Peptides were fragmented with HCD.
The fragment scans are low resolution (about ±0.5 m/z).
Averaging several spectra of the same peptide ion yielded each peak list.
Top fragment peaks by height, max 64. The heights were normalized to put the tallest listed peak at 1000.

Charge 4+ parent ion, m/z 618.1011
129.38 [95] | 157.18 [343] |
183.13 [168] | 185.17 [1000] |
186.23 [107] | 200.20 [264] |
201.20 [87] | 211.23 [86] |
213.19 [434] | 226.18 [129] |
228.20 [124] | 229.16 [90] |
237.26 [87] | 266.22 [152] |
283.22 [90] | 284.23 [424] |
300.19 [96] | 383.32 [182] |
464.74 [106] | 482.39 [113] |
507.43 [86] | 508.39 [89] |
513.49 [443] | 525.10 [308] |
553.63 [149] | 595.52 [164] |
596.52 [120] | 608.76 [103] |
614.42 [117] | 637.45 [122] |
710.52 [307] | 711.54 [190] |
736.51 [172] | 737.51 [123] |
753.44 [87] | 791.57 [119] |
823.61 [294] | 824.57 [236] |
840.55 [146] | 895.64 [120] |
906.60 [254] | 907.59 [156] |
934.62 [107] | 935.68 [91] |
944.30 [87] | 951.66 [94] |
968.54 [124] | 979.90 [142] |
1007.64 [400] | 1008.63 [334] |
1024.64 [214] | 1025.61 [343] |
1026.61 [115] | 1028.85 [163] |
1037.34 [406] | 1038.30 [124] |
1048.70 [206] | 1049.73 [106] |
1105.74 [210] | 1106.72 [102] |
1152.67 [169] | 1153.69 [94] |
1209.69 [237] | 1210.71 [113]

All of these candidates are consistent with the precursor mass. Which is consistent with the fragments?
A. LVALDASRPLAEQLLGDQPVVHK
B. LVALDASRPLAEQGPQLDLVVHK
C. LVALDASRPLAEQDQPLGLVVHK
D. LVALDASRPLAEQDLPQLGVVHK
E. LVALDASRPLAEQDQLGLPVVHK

B: LVALDASRPLAEQGPQLDLVVHK. The number of matched b and y ions is 11 for A, 18 for B, 11 for C, 10 for D and 10 for E.

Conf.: high, 99%
Peak annotations:
383.32: y3
482.39: y4
595.52: y5
710.52: y6
823.61: y7
951.66: y8
1048.70: y9
525.10: y9(2+)
1105.74: y10
553.63: y10(2+)
944.30: y17(2+)
979.90: y18(2+)
1037.34: y19(2+)
753.44: y21(3+)
213.19: b2
934.62: y8-NH3
906.60: b9-NH3
185.17: a2
895.64: a9
266.22: b3-H2O or y2-H2O
284.23: y2 or b3
907.59: b9-NH3 isotope
1049.73: y9 isotope
1106.72: y10 isotope